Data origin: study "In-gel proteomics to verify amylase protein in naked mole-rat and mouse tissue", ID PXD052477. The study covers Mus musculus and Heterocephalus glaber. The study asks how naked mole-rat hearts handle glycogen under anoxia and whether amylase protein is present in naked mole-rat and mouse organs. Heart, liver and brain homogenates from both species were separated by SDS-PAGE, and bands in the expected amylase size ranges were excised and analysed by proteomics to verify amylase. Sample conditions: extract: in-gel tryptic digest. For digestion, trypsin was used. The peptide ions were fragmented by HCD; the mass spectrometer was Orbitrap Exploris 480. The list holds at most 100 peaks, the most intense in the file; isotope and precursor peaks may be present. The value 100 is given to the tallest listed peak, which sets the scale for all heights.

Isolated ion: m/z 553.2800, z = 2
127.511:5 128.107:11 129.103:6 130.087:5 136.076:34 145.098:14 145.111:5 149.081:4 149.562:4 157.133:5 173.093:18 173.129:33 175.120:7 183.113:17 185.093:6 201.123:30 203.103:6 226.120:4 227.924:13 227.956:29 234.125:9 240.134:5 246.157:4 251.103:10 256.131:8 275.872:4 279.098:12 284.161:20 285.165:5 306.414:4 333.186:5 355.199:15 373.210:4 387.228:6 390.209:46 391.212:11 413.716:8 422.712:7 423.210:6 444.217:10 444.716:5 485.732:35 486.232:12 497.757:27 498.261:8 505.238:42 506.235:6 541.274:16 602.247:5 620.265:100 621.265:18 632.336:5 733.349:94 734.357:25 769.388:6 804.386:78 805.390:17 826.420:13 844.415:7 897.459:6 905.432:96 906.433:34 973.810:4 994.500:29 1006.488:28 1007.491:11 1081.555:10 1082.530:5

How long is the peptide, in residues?
Peptide length = 11 residues.

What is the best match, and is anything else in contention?
VTTALDDGSAR, very high

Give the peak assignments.
y(1) at 175.120 | y(2) at 246.157 | y(3) at 333.186 | y(4) at 390.209 | y(5) at 505.238 | y(6) at 620.265 | y(7) at 733.349 | y(8) at 804.386 | y(9) at 905.432 | y(10) at 1006.488 | b(2) at 201.123 | b(4) at 373.210 | y(6)-H2O at 602.247 | y(9)-H2O++ at 444.217 | b(2)-H2O at 183.113 | b(3)-H2O at 284.161 | b(4)-H2O at 355.199 | a(2) at 173.129 | internal TA-CO at 145.098 | internal TA at 173.093 | internal TT-H2O at 185.093 | internal TT at 203.103 | b(3)-H2O isotope at 285.165 | y(4) isotope at 391.212 | y(9)-H2O++ isotope at 444.716 | y(6) isotope at 621.265 | y(7) isotope at 734.357 | y(8) isotope at 805.390 | y(9) isotope at 906.433 | y(10) isotope at 1007.491

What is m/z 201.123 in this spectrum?
Assignment for m/z 201.123: b(2), i.e. the first 2 residues (VT), charge 1+.

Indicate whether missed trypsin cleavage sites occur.
No site was missed.